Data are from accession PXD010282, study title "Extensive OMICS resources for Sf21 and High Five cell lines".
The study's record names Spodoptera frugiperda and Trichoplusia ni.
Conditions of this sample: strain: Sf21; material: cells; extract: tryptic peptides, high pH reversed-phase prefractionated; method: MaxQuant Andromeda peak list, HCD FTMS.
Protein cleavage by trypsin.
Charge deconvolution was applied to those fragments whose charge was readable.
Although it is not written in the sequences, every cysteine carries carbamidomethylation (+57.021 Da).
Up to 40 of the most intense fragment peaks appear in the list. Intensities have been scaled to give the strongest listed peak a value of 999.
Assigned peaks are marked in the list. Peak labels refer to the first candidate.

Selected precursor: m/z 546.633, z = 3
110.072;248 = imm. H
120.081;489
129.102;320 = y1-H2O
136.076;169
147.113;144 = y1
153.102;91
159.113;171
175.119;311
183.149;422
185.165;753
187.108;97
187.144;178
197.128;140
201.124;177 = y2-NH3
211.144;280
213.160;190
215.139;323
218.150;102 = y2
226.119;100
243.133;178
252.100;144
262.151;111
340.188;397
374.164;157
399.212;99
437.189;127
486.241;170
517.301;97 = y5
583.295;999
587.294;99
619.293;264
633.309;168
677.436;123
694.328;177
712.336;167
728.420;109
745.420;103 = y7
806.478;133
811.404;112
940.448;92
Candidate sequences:
#1 QHQIATLTDLLDAAK (0.90)
Modifications: none | Molecular formula: C71H120N20O24 | Theoretical neutral mass: 1636.8784 Da | Precursor neutral mass: 1636.877 Da | Stretches of unproven order: Q1-T8, D9-L10, L11-A13